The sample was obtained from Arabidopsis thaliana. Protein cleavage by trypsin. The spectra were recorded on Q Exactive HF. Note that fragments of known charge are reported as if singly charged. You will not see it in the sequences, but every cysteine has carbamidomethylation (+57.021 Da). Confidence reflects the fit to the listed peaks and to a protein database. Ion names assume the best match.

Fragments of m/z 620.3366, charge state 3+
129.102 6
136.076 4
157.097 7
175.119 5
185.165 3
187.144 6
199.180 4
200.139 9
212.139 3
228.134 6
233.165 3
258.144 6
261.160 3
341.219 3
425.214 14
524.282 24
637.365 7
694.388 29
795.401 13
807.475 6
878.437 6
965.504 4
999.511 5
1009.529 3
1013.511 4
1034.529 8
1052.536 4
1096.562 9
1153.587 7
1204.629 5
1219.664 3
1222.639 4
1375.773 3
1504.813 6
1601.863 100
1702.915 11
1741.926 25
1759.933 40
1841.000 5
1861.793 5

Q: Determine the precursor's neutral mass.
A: The m/z less the proton mass (1.00728), all multiplied by 3, is 1857.988 Da.

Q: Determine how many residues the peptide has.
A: Number of residues: 17.

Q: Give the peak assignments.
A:
ion	m/z
y1 +R	175.119
y3 +SY	425.214
y4 +V	524.282
y5 +L	637.365
y6 +G	694.388
y7 +L	807.475
y9 +SD	1009.529
y11 +PL	1219.664
y12 +R	1375.773
y13 +E	1504.813
y14 +P	1601.863
y15 +T	1702.915
y16 +G	1759.933
b2 +VG	157.097
b3 +T	258.144
b10	1052.536
b12 +LG	1222.639
y16-H2O	1741.926
b10-H2O	1034.529
b12-H2O	1204.629
a2	129.102
imm. Y	136.076

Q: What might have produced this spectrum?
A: VGTPERPLSDLGLVSYR (0.99)

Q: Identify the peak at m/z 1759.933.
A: Ion y16 is the peak at m/z 1759.933: the last 16 residues (GTPERPLSDLGLVSYR), charge 1+.

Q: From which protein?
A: Histone acetyltransferase of the MYST family 1 (HAM1, Q9FLF7), residues 341 to 357; it is shared, with other genes numbering 1.

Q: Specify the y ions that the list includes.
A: y1, y3, y4, y5, y6, y7, y9, y11, y12, y13, y14, y15 and y16.